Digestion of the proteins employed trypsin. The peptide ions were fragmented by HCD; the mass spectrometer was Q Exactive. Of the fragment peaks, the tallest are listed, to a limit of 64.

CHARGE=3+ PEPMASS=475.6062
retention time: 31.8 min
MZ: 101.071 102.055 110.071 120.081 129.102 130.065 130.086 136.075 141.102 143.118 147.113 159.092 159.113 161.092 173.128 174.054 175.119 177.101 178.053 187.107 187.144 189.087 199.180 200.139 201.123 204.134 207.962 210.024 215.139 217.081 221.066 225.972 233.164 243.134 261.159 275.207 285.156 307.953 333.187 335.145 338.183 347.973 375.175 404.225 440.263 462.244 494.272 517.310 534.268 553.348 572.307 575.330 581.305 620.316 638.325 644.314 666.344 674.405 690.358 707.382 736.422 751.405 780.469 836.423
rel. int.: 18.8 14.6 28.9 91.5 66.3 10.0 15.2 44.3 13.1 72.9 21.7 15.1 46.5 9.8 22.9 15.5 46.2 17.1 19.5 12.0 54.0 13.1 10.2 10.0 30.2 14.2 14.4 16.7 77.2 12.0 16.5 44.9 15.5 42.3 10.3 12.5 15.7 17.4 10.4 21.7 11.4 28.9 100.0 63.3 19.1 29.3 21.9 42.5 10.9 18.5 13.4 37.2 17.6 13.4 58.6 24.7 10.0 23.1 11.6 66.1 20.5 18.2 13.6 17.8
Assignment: [+57.0215]-APHVLVLGSGVYR
Confidence in the match: about even
Alternative assignments: APH[+57.0215]VLVLGSGVYR (less likely)
The fragments leave the site open.
Neutral mass: 1423.797 Da
Marked peaks, taking the likeliest candidate: 638.325 is y6+, 175.119 is y1+, 136.075 is immonium Y, 575.330 is b5+, 462.244 is b4+, 110.071 is immonium H, 674.405 is b6+, 494.272 is y4+, 101.071 is a1+, 751.405 is y7+, 581.305 is y5+, 620.316 is y6-H2O+, 338.183 is y2+